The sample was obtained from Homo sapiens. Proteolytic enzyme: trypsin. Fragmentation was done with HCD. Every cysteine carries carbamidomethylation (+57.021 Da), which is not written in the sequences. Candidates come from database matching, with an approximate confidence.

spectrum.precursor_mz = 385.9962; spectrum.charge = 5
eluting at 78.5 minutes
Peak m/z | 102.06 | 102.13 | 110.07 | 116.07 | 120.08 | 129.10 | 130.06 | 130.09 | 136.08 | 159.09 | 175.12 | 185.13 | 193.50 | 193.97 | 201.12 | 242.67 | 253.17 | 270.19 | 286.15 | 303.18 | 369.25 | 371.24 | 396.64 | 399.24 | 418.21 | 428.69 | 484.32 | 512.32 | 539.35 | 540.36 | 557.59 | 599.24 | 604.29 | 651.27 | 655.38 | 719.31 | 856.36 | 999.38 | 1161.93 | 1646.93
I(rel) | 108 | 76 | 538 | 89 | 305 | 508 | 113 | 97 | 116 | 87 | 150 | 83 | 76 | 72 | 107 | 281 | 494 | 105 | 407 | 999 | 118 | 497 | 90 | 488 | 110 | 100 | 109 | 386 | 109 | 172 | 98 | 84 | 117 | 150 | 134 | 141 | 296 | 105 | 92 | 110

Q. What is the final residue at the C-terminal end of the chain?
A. That is arginine (R).

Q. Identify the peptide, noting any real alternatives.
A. IREILSDDKHDWDQR
Certainty: secure
Alternatives: none found

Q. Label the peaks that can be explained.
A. y2 303.18 | immonium H 110.07 | a3 371.24 | b2-NH3 253.17 | b3 399.24 | y2-NH3 286.15 | b4 512.32 | y6 856.36 | y10++ 651.27 | y1 175.12 | y5 719.31 | y4 604.29 | y3 418.21 | immonium E 102.06 | internal LS 201.12 | b2 270.19 | y6++ 428.69 | immonium W 159.09 | y9-NH3++ 599.24

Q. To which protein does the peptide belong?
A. CLIP-associating protein 2 (CLASP2, O75122), residues 95 to 109.

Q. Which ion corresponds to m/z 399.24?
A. It is b3 at m/z 399.24: the first 3 residues (IRE), charge 1+.

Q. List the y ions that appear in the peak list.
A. y1, y2, y3, y4, y5, y6 and y10.

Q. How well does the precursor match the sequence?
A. Against the calculated m/z of 385.9951, the error is +2.8 ppm.